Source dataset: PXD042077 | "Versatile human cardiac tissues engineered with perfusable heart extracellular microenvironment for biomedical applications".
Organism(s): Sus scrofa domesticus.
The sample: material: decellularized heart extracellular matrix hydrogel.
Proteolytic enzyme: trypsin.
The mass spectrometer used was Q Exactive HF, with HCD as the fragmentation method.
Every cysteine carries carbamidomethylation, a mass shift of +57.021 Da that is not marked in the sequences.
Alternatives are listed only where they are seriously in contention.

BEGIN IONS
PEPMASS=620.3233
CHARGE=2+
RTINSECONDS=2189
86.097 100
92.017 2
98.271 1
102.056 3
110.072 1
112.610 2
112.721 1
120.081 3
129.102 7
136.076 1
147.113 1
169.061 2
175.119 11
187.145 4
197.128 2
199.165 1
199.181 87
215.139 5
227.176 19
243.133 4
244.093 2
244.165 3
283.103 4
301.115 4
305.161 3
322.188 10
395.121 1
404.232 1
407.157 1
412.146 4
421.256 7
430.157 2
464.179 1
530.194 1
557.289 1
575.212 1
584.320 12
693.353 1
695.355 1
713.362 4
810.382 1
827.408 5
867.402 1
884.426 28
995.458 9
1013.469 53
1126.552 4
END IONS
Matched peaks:
86.10 → imm(L/I)
102.06 → imm(E)
120.08 → imm(F)
136.08 → imm(Y)
175.12 → y1
199.18 → a2
215.14 → internal-IE-28
227.18 → b2
243.13 → internal-IE
244.09 → internal-NE
283.10 → internal-EGN-18
301.12 → internal-EGN
305.16 → y2-17
322.19 → y2
404.23 → y3-17
407.16 → internal-NEY
421.26 → y3
430.16 → internal-EGNE
464.18 → internal-GNEY
584.32 → y4
695.36 → y5-18
713.36 → y5
810.38 → y6-17
827.41 → y6
867.40 → y7-17
884.43 → y7
995.46 → y8-18
1013.47 → y8
1126.55 → y9
Proposed sequence: LIEGNEYVFR 0.99
Neutral mass: 1238.632 Da
Order not fixed by the main ion series: none